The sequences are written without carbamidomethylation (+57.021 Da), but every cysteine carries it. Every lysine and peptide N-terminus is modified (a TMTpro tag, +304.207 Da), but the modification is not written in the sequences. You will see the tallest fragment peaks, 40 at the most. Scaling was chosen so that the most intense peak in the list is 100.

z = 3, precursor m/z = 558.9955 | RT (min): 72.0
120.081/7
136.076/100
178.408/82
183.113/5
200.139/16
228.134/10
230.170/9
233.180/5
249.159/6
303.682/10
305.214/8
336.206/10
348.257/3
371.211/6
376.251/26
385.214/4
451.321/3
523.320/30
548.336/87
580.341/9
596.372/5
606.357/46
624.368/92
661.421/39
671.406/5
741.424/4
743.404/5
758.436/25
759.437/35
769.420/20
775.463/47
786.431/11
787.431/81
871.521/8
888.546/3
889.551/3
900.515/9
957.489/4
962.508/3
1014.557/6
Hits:
1. AFTYINLD[-18.0106]K, 0.90
Elemental formula: C67[13C]14H125N13[15N]4O20; Calculated mass: 1673.9638 Da; Precursor error: +0.5 ppm; Explained intensity: 80%; Bond coverage: 8 of 8; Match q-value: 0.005; Taxon: Homo sapiens; Residues the ladder does not order: none
Labelled peaks:
451.321 y1
548.336 y2
661.421 y3
775.463 y4
888.546 y5
376.251 b1
523.320 b2
624.368 b3
787.431 b4
900.515 b5
1014.557 b6
758.436 y4-NH3
871.521 y5-NH3
606.357 b3-H2O
769.420 b4-H2O
348.257 a1
596.372 a3
759.437 a4
200.139 int IN-CO
228.134 int IN
120.081 imm(F)
136.076 imm(Y)
305.214 cleaved tag
889.551 y5 iso1

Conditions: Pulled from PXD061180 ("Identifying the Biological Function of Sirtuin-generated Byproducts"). Organism of origin: Homo sapiens. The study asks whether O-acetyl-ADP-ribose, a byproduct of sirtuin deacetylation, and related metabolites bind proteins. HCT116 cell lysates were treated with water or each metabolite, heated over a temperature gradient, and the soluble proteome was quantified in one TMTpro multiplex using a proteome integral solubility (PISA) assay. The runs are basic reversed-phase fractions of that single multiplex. Sample conditions: strain: HCT116; material: cell lysate; extract: soluble fraction after 48-58 °C heat gradient; multiplexed treatments: water control, O-acetyl-ADP-ribose, ADP-ribose, nicotinamide, NAD, AMP (1 mM each). Proteins were cut into peptides with trypsin. Measured on Orbitrap Fusion Lumos (HCD).